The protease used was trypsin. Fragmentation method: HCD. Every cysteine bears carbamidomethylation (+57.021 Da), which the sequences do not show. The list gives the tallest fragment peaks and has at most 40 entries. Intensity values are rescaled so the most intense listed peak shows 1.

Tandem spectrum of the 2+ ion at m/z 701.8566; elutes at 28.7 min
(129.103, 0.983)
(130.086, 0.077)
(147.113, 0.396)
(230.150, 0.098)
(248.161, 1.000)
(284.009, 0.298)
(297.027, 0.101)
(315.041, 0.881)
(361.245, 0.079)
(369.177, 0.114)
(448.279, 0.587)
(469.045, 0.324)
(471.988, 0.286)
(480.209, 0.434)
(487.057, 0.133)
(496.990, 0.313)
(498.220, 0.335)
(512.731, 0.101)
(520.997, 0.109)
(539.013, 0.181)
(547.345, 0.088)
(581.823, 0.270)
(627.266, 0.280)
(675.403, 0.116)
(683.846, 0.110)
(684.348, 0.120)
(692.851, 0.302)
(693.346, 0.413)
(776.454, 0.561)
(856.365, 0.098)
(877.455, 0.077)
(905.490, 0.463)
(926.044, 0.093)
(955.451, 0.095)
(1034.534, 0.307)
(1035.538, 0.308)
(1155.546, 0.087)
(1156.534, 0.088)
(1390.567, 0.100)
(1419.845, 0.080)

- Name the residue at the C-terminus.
  That is lysine (K).

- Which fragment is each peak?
  * 129.10 = y1-H2O
* 130.09 = y1-NH3
* 147.11 = y1
* 230.15 = y2-H2O
* 248.16 = y2
* 361.25 = y3
* 369.18 = b3
* 448.28 = y4
* 480.21 = b4-H2O
* 498.22 = b4
* 512.73 = b9-H2O²⁺
* 547.35 = y5
* 581.82 = y10²⁺
* 627.27 = b5
* 675.40 = y6
* 692.85 = precursor-H2O²⁺
* 693.35 = precursor-NH3²⁺
* 776.45 = y7
* 856.37 = b7
* 905.49 = y8
* 955.45 = b8
* 1034.53 = y9
* 1035.54 = y9 iso1
* 1155.55 = b10

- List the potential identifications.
  [-17.0265]-QEKEETQVSITK (near certain, 99%)

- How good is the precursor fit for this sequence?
  Error in ppm: -0.1 (calculated m/z 701.8566).

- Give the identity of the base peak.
  It is y2 at m/z 248.161: the last 2 residues (TK), charge 1+.

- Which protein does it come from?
  XK-related protein 3 (XKR3, Q5GH77), residues 129 to 140.